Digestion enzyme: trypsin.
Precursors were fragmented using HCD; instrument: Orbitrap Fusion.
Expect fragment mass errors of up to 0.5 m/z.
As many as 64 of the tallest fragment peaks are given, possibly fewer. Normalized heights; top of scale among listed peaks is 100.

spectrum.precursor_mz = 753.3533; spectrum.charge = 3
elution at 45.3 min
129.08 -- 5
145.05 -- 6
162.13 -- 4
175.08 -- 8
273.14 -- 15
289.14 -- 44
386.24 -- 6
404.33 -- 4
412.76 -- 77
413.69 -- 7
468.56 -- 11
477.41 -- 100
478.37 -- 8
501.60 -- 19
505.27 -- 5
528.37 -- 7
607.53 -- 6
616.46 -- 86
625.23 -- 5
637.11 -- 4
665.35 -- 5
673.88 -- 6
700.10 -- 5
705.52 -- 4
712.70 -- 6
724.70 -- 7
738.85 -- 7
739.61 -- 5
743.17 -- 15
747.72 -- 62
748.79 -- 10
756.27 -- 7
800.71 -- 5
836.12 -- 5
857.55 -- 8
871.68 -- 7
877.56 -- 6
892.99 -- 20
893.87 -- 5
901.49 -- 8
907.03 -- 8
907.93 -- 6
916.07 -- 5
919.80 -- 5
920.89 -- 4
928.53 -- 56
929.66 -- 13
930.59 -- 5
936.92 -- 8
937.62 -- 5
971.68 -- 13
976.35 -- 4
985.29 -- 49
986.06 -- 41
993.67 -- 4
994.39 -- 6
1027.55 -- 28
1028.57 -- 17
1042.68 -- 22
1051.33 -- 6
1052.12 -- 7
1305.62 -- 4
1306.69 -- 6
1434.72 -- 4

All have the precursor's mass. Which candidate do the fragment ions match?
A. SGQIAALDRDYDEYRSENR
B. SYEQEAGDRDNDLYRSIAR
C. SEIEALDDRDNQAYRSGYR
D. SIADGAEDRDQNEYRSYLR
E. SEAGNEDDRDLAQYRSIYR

Final answer: A, SGQIAALDRDYDEYRSENR. Matches (b and y ions) = 22 for A, 6 for B, 2 for C, 9 for D and 8 for E.

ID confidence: secure, 99%
Interpreted peaks:
* 175.08 = y1
* 289.14 = y2
* 505.27 = y4
* 412.76 = y6++
* 477.41 = y7++
* 616.46 = y9++
* 673.88 = y10++
* 501.60 = y11+++
* 901.49 = y14++
* 936.92 = y15++
* 993.67 = y16++
* 145.05 = b2
* 273.14 = b3
* 386.24 = b4
* 528.37 = b6
* 756.27 = b8
* 1027.55 = b10
* 1305.62 = b12
* 1434.72 = b13
* 877.56 = b15++
* 985.29 = b17++
* 1042.68 = b18++
* 743.17 = y11-H2O++ or y11-NH3++
* 747.72 = p-H2O+++
* 1028.57 = b10 isotope